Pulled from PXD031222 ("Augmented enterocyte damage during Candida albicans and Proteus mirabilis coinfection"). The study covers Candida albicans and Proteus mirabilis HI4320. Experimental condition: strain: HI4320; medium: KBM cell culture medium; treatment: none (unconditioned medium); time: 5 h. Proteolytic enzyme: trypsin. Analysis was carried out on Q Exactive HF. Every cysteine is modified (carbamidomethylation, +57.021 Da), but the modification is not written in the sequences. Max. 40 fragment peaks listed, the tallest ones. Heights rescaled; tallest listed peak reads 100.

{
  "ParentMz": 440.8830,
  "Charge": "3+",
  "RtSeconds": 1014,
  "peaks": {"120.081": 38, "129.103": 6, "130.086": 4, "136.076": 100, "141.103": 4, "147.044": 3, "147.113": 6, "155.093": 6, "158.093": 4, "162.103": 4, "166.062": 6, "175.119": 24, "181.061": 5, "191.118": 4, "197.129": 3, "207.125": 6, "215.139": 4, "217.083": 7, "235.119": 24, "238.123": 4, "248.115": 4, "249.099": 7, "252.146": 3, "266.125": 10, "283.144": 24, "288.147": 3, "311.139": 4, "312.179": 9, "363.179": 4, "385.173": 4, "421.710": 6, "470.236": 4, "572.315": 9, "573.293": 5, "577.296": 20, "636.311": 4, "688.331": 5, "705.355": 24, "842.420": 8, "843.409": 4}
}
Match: HQHQRADLCR
Assignment confidence: 55%
Assignments:
| m/z | ion |
|---|---|
| 175.12 | y1 |
| 266.13 | b2 |
| 158.09 | y1-NH3 |
| 248.12 | b2-H2O |
| 249.10 | b2-NH3 |
| 385.17 | b3-H2O |